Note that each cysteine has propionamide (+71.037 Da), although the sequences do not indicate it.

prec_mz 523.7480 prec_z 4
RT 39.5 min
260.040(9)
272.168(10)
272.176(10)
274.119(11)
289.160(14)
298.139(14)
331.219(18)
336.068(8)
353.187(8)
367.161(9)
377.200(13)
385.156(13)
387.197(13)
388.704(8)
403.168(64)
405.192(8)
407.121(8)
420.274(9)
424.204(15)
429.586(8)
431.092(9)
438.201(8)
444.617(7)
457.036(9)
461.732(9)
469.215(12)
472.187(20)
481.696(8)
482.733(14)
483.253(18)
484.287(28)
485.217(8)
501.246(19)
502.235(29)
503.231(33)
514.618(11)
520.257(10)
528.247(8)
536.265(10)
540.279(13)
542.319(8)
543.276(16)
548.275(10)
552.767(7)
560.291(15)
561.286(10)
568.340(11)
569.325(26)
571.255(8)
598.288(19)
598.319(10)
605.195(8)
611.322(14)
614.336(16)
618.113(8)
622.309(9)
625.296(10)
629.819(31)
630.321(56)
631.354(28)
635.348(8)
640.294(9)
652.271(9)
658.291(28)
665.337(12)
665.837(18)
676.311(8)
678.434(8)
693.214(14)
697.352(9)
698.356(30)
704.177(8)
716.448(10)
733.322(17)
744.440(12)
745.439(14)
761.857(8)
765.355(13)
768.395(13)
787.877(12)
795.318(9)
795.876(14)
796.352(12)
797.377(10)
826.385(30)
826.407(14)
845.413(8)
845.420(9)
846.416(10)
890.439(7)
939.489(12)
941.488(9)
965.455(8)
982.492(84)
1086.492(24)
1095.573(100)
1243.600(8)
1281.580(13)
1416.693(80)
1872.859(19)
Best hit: VCEVCSAYLGLHDNDRR (high)
Formula: C86H138N28O29S2; Monoisotopic mass: 2090.9626 Da; Bonds covered: 10 of 16; Measured neutral mass: 2090.963 Da
Peak assignments: 274.12 b2, 331.22 y2, 385.16 b3-H2O, 403.17 b3, 482.73 y8-H2O(2+), 502.24 b4, 560.29 y4, 629.82 y10(2+), 658.29 y5-NH3, 665.34 y11(2+), 665.84 y11(2+)+i, 795.88 y13(2+), 845.41 y14(2+), 965.46 y8-NH3, 982.49 y8, 1095.57 y9, 1416.69 y12

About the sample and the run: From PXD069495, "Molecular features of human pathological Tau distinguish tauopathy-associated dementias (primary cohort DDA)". Material from Homo sapiens was analysed. Conditions of this sample: material: cerebral cortex; clinical group: chronic traumatic encephalopathy; extract: sarkosyl-insoluble fraction. Digestion: trypsin. Source instrument: timsTOF Pro.